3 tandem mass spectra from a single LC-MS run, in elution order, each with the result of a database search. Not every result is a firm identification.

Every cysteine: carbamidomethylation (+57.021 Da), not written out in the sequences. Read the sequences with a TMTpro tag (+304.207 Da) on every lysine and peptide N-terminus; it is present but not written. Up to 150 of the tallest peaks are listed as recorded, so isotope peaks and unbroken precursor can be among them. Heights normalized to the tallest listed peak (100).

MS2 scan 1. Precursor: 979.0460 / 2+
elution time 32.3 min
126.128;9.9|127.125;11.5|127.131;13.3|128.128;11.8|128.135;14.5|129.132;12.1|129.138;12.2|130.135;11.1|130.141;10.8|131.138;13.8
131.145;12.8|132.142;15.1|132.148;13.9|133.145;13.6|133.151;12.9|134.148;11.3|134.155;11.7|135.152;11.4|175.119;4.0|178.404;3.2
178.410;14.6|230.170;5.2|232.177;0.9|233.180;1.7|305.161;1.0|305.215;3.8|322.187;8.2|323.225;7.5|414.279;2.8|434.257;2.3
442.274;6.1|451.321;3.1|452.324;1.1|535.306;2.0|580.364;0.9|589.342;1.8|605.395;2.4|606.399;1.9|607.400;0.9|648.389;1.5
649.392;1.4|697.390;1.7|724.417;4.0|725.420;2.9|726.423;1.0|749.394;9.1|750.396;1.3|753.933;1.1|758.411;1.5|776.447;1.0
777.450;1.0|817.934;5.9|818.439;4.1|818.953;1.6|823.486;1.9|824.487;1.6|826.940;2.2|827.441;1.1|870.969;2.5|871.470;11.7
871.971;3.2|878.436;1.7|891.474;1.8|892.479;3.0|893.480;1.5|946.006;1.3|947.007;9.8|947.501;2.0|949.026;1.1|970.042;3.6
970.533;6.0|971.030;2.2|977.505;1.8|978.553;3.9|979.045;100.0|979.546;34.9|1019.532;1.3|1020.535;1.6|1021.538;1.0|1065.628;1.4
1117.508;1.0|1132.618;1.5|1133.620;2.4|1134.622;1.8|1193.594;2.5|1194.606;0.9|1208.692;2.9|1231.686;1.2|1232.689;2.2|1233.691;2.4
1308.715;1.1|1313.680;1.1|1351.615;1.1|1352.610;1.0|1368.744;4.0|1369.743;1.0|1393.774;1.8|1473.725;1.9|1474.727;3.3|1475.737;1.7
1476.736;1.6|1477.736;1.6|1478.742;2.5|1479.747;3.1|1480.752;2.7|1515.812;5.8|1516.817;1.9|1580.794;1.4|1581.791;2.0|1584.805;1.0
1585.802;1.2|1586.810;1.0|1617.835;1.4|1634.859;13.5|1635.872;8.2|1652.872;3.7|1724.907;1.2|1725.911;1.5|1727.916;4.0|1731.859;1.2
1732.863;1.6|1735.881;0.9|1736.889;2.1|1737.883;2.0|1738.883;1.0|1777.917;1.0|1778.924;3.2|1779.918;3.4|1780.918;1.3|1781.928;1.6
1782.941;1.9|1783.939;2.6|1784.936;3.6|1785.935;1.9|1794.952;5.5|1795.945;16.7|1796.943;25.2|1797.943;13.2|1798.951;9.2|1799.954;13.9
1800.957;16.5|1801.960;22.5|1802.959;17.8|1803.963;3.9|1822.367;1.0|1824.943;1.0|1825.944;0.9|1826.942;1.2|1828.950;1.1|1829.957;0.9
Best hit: ETIQDQ[Deamidated]LVGSEK at M+1 0.75 or ETIQDQLVGSEK at M+2 0.15
Labelled peaks for the first candidate:
451.321	y1
580.364	y2
724.417	y4
823.486	y5
1065.628	y7
1308.715	y9
434.257	b1
535.306	b2
648.389	b3
776.447	b4
891.474	b5
1020.535	b6
1133.620	b7
1232.689	b8
970.042	p-NH3(2+)
305.215	cleaved tag
126.128	tag reporter
127.125	tag reporter
127.131	tag reporter
128.128	tag reporter
128.135	tag reporter
129.132	tag reporter
129.138	tag reporter
130.135	tag reporter
130.141	tag reporter
131.138	tag reporter
131.145	tag reporter
132.142	tag reporter
132.148	tag reporter
133.145	tag reporter
133.151	tag reporter
134.148	tag reporter
134.155	tag reporter
135.152	tag reporter
452.324	y1 isotope
649.392	b3 isotope
725.420	y4 isotope
726.423	y4 2nd isotope
777.450	b4 isotope
824.487	y5 isotope
892.479	b5 isotope
893.480	b5 2nd isotope
1021.538	b6 isotope
1134.622	b7 isotope
1233.691	b8 isotope

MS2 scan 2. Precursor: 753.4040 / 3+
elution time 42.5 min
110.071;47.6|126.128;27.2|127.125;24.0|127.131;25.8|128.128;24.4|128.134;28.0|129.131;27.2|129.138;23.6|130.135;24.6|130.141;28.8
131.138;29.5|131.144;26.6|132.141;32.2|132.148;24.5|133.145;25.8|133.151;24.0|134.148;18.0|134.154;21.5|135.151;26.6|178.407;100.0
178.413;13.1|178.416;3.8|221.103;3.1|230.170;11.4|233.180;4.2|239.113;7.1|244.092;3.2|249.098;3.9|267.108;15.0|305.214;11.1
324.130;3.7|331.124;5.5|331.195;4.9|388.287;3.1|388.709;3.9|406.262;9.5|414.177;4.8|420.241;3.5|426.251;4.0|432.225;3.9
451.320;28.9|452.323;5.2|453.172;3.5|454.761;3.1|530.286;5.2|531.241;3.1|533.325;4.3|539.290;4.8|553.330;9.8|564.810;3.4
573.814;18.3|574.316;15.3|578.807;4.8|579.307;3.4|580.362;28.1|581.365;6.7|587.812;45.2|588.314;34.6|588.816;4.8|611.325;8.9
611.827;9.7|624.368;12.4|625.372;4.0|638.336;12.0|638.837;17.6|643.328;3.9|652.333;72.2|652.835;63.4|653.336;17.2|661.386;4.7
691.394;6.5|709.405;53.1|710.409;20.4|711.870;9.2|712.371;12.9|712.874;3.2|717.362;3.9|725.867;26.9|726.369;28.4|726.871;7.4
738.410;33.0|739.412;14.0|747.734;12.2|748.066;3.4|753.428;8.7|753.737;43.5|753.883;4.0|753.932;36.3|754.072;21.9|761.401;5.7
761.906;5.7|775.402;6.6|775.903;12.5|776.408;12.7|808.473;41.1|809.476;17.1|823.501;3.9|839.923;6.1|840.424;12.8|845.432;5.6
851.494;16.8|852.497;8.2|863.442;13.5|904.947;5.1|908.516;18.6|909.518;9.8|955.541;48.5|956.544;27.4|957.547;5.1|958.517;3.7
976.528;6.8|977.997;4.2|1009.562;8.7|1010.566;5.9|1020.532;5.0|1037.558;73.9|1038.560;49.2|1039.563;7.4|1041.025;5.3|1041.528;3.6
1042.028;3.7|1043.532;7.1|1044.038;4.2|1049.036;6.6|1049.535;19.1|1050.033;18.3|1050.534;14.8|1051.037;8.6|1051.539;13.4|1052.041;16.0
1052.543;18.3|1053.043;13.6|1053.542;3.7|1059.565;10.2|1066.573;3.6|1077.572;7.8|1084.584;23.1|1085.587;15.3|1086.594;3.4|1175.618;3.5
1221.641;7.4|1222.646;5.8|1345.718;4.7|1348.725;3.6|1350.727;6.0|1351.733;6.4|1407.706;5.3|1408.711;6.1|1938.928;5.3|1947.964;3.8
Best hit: TFANLGEHEFVEEK 0.99
Modifications: only the fixed ones
Chemical formula: C90[13C]14H158N20[15N]4O31
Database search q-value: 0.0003
Cleavage: one end was not made by the enzyme
Labelled peaks:
451.320	y1
580.362	y2
709.405	y3
808.473	y4
955.541	y5
1084.584	y6
1221.641	y7
611.325	y7(2+)
1407.706	y9
406.262	b1
553.330	b2
624.368	b3
738.410	b4
851.494	b5
908.516	b6
1037.558	b7
587.812	b8(2+)
652.333	b9(2+)
725.867	b10(2+)
775.402	b11(2+)
839.923	b12(2+)
691.394	y3-H2O
1066.573	y6-H2O
1020.532	b7-NH3
578.807	b8-H2O(2+)
643.328	b9-H2O(2+)
823.501	a5
1009.562	a7
747.734	p-NH3(3+)
239.113	internal EH-CO
249.098	internal EH-H2O
267.108	internal EH
324.130	internal GEH
414.177	internal HEF
453.172	internal GEHE
110.071	immonium H
305.214	cleaved tag
126.128	tag reporter
127.125	tag reporter
127.131	tag reporter
128.128	tag reporter
128.134	tag reporter
129.131	tag reporter
129.138	tag reporter
130.135	tag reporter
130.141	tag reporter
131.138	tag reporter
131.144	tag reporter
132.141	tag reporter
132.148	tag reporter
133.145	tag reporter
133.151	tag reporter
134.148	tag reporter
134.154	tag reporter
135.151	tag reporter
452.323	y1 isotope
579.307	b8-H2O(2+) isotope
581.365	y2 isotope
588.314	b8(2+) isotope
588.816	b8(2+) 2nd isotope
611.827	y7(2+) isotope
625.372	b3 isotope
652.835	b9(2+) isotope
653.336	b9(2+) 2nd isotope
710.409	y3 isotope
726.369	b10(2+) isotope
726.871	b10(2+) 2nd isotope
739.412	b4 isotope
748.066	p-NH3(3+) isotope
809.476	y4 isotope
852.497	b5 isotope
909.518	b6 isotope
956.544	y5 isotope
957.547	y5 2nd isotope
1010.566	a7 isotope
1038.560	b7 isotope
1039.563	b7 2nd isotope
1085.587	y6 isotope
1086.594	y6 2nd isotope
1222.646	y7 isotope
1408.711	y9 isotope

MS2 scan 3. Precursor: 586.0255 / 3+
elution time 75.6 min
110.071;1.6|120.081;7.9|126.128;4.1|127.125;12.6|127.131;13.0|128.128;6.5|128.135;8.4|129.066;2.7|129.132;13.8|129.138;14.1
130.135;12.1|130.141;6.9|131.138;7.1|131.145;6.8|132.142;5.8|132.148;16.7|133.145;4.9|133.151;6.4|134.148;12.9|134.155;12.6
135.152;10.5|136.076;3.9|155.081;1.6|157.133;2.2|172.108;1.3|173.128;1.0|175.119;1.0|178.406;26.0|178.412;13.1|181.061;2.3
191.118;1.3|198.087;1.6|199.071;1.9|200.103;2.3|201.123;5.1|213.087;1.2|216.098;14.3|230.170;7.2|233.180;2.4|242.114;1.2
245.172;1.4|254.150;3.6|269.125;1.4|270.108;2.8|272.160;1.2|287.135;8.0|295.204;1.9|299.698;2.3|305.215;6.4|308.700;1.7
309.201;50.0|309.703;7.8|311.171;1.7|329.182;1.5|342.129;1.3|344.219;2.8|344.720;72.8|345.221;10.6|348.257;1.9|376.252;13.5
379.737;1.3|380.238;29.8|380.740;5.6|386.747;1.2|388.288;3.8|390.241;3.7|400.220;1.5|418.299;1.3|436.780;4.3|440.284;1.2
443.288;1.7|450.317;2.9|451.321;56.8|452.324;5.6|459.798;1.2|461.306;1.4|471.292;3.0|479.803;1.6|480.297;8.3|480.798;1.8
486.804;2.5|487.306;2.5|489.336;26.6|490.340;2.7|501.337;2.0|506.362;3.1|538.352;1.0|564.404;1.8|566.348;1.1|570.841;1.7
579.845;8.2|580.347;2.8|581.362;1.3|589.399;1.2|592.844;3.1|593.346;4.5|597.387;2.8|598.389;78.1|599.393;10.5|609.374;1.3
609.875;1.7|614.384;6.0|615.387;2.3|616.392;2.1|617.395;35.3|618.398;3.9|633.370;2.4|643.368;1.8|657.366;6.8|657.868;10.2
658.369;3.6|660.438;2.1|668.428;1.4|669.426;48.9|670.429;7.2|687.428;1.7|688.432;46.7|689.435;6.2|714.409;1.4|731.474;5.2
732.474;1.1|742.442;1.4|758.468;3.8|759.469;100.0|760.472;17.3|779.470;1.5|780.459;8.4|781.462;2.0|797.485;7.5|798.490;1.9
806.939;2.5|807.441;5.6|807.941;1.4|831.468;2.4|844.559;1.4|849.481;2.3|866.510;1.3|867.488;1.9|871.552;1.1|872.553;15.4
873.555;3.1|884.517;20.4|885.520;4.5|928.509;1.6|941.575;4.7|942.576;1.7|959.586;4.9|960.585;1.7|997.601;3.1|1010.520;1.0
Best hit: AIQAAISQAFK 0.99
Modifications: only the fixed ones
Chemical formula: C68[13C]14H136N16[15N]4O21
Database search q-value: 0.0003
Cleavage: one end was not made by the enzyme
Labelled peaks:
451.321	y1
598.389	y2
299.698	y2(2+)
669.426	y3
797.485	y4
884.517	y5
997.601	y6
376.252	b1
489.336	b2
617.395	b3
688.432	b4
759.469	b5
872.553	b6
959.586	b7
581.362	y2-NH3
779.470	y4-H2O
780.459	y4-NH3
866.510	y5-H2O
867.488	y5-NH3
742.442	b5-NH3
941.575	b7-H2O
348.257	a1
589.399	a3
660.438	a4
731.474	a5
844.559	a6
172.108	internal QA-CO
173.128	internal IS-CO
198.087	internal SQ-H2O
200.103	internal QA
201.123	internal IS
216.098	internal SQ
254.150	internal AIS-H2O
269.125	internal SQA-H2O
272.160	internal AIS
287.135	internal SQA
311.171	internal ISQ-H2O
329.182	internal ISQ
400.220	internal AISQ
120.081	immonium F
305.215	cleaved tag
126.128	tag reporter
127.125	tag reporter
127.131	tag reporter
128.128	tag reporter
128.135	tag reporter
129.132	tag reporter
129.138	tag reporter
130.135	tag reporter
130.141	tag reporter
131.138	tag reporter
131.145	tag reporter
132.142	tag reporter
132.148	tag reporter
133.145	tag reporter
133.151	tag reporter
134.148	tag reporter
134.155	tag reporter
135.152	tag reporter
452.324	y1 isotope
490.340	b2 isotope
599.393	y2 isotope
618.398	b3 isotope
670.429	y3 isotope
689.435	b4 isotope
732.474	a5 isotope
760.472	b5 isotope
781.462	y4-NH3 isotope
798.490	y4 isotope
873.555	b6 isotope
885.520	y5 isotope
942.576	b7-H2O isotope
960.585	b7 isotope

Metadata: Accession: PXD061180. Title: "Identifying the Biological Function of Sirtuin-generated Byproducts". organism=Homo sapiens. Digestion: trypsin. Fragment spectra were generated by HCD and measured on Orbitrap Fusion Lumos.